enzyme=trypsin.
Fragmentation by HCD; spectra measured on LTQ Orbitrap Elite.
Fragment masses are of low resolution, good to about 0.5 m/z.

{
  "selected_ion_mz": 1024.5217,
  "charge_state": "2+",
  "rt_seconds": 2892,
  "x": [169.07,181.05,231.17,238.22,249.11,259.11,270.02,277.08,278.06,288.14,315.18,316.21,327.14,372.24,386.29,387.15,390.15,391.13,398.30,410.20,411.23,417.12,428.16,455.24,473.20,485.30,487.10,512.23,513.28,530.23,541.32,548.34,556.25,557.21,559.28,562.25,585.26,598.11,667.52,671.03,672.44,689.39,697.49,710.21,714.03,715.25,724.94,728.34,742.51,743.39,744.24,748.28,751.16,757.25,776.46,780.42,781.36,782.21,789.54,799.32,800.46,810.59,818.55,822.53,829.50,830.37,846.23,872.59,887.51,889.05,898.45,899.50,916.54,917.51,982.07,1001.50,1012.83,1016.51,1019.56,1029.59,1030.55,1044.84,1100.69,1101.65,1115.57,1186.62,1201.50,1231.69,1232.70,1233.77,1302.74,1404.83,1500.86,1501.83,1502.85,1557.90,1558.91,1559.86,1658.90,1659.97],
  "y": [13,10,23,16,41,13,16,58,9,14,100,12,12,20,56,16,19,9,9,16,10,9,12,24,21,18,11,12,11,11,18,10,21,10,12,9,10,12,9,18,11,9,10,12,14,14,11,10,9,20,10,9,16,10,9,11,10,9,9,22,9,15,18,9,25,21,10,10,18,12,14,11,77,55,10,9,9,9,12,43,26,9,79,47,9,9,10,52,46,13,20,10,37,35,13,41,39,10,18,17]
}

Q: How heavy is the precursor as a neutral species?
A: 2047.029 Da, calculated as (m/z − 1.00728) × 2.

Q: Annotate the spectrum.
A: {"315.18": "y3 +PAK", "386.29": "y4 +A", "485.30": "y5 +V", "556.25": "y6 +A", "742.51": "y8 +AD", "829.50": "y9 +S", "916.54": "y10 +S", "1029.59": "y11 +I", "1100.69": "y12 +A", "1231.69": "y13 +M", "1302.74": "y14 +A", "1500.86": "y16 +PT", "751.16": "y16^2", "1557.90": "y17 +G", "1658.90": "y18 +T", "277.08": "b2 +EF", "390.15": "b3 +L", "548.34": "b5 +TG", "1019.56": "b10", "259.11": "b2-H2O", "372.24": "b3-H2O", "473.20": "b4-H2O", "530.23": "b5-H2O", "728.34": "b7-H2O", "1001.50": "b10-H2O", "249.11": "a2", "789.54": "a8", "387.15": "y4 M+1", "557.21": "y6 M+1", "917.51": "y10 M+1", "1030.55": "y11 M+1", "1101.65": "y12 M+1", "1232.70": "y13 M+1", "1501.83": "y16 M+1", "1558.91": "y17 M+1", "1659.97": "y18 M+1"}

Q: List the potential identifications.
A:
  EFLTGPTAMAISSADAVAPAK (99%)

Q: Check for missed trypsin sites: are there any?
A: Zero missed sites.